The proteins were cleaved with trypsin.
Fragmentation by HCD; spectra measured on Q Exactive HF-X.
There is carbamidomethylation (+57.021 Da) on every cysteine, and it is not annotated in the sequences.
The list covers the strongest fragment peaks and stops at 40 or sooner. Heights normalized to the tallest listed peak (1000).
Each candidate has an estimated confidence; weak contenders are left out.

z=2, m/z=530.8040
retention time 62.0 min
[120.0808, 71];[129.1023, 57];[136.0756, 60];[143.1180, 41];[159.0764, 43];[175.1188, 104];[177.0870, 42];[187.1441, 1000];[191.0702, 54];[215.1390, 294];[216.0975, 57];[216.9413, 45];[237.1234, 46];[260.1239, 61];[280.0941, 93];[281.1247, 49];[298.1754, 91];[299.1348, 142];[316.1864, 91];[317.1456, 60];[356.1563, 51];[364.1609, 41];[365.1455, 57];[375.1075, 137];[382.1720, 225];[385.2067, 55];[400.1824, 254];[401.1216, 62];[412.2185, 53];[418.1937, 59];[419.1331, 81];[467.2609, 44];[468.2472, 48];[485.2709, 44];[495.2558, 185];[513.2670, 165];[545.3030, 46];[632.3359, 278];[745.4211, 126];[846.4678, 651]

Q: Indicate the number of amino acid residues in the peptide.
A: A total of 9 residues.

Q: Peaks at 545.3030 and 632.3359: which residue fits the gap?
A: A residue mass of 87.0320, that of serine (S), matches the observed gap of 87.0329.

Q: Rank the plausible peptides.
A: TITLSELQR - 0.99

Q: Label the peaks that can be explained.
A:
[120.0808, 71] ?;[129.1023, 57] ?;[136.0756, 60] ?;[143.1180, 41] ?;[159.0764, 43] ?;[175.1188, 104] y1;[177.0870, 42] ?;[187.1441, 1000] a2;[191.0702, 54] ?;[215.1390, 294] b2;[216.0975, 57] ?;[216.9413, 45] ?;[237.1234, 46] ?;[260.1239, 61] ?;[280.0941, 93] ?;[281.1247, 49] ?;[298.1754, 91] b3-H2O;[299.1348, 142] ?;[316.1864, 91] b3;[317.1456, 60] ?;[356.1563, 51] ?;[364.1609, 41] ?;[365.1455, 57] ?;[375.1075, 137] ?;[382.1720, 225] ?;[385.2067, 55] ?;[400.1824, 254] ?;[401.1216, 62] ?;[412.2185, 53] ?;[418.1937, 59] ?;[419.1331, 81] ?;[467.2609, 44] ?;[468.2472, 48] ?;[485.2709, 44] ?;[495.2558, 185] ?;[513.2670, 165] ?;[545.3030, 46] y4;[632.3359, 278] y5;[745.4211, 126] y6;[846.4678, 651] y7

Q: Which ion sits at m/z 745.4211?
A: mz=745.4211; ion=y6; description=the last 6 residues (LSELQR), charge 1+

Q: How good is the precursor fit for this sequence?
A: Calculated m/z: 530.8035; error: +1.0 ppm.